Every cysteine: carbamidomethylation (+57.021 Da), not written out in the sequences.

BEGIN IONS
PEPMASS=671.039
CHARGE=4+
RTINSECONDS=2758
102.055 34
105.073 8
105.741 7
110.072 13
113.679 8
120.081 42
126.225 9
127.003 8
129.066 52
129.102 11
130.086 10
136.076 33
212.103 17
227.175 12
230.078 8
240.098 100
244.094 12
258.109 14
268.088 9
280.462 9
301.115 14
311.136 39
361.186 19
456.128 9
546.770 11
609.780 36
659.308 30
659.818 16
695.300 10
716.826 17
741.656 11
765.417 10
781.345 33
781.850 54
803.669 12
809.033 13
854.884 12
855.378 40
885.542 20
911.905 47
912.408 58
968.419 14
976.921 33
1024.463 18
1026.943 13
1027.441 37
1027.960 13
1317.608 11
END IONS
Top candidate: EQAGGDATENFEDVGHSTDAREMSK
Probability: 0.90
PTMs: none; Calculated mass: 2680.1307 Da; Share of listed intensity explained: 65%; Bonds covered: 10 of 24; Organism: Homo sapiens; Measured neutral mass: 2680.127 Da
Ions assigned:
  102.055 a(1)
  110.072 imm(H)
  120.081 imm(F)
  129.066 internal AG
  129.102 y(1)-18
  130.086 y(1)-17
  230.078 internal GGD
  240.098 b(2)-18
  244.094 internal EN
  258.109 b(2)
  301.115 internal AGGD
  311.136 b(3)-18
  361.186 y(6)^2+
  609.780 y(11)^2+
  659.308 y(12)^2+
  716.826 y(13)^2+
  781.345 y(14)^2+
  781.850 y(14)^2+ 13C
  854.884 y(15)^2+
  911.905 y(16)^2+
  912.408 y(16)^2+ 13C
  1024.463 y(9)
  1026.943 y(18)^2+
  1317.608 y(12)

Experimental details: Origin (species): Homo sapiens. Experimental condition: method: Q Exactive, LC-MS/MS. Digested with trypsin. Fragmentation by HCD.